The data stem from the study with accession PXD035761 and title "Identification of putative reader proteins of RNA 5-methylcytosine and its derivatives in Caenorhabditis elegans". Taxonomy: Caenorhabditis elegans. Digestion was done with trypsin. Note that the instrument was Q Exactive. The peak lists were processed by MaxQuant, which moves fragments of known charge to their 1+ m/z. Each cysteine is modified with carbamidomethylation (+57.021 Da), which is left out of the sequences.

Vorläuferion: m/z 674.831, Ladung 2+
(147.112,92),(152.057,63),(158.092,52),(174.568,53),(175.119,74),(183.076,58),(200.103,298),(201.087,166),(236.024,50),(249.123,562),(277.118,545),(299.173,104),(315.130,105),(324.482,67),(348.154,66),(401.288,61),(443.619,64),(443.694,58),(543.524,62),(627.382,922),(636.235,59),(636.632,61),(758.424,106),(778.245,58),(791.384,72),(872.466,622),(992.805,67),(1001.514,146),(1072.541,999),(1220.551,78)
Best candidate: FEAENMPEILR, 99%
Chemical formula: C59H93N15O19S
Bond coverage: 7 of 10
Protein: RNA helicase (let-355, O01598)
Location: 518-528
Observed mass: 1347.647 Da
Fragment assignments: 158.092 [y1-NH3+]; 175.119 [y1+]; 183.076 [internal EA-H2O]; 201.087 [internal EA]; 249.123 [a2+]; 277.118 [b2+]; 315.130 [internal AEN]; 348.154 [b3+]; 401.288 [y3+]; 627.382 [y5+]; 758.424 [y6+]; 872.466 [y7+]; 1001.514 [y8+]; 1072.541 [y9+]